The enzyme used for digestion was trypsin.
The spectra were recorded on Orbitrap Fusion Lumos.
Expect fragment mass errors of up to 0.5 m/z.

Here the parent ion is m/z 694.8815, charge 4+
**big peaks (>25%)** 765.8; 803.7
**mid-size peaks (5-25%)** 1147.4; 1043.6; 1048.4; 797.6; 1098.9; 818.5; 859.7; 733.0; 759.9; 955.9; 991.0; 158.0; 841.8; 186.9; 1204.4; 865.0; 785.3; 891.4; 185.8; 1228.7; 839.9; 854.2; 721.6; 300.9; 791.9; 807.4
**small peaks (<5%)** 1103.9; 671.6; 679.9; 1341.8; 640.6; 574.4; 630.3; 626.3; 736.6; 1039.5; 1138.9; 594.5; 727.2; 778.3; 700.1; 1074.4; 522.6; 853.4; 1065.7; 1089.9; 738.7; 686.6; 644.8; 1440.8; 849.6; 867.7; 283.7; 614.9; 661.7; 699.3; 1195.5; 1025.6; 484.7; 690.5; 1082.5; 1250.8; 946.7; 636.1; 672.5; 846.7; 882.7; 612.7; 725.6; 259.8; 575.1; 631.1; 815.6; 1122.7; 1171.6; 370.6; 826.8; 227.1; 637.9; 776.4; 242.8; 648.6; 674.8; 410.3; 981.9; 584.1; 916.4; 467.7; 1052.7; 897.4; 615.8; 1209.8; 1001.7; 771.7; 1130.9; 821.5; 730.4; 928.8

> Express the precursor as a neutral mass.
The m/z less the proton mass (1.00728), all multiplied by 4, is 2775.497 Da.

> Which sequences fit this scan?
ALGQNPTNAEVLKVLGKPKPEEMNAK (confidence 99%)

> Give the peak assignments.
803.7 (b16^2), 1147.4 (y21^2), 1043.6 (y9), 1048.4 (y19^2), 1098.9 (y20^2), 818.5 (y7), 733.0 (y20^3), 955.9 (y17^2), 991.0 (y18^2), 841.8 (y15^2), 1204.4 (y22^2), 865.0 (y24^3), 1228.7 (y11), 1341.8 (y12), 574.4 (y5-18), 1440.8 (y13), 849.6 (b9-18), 1025.6 (y9-18), 1171.6 (y10)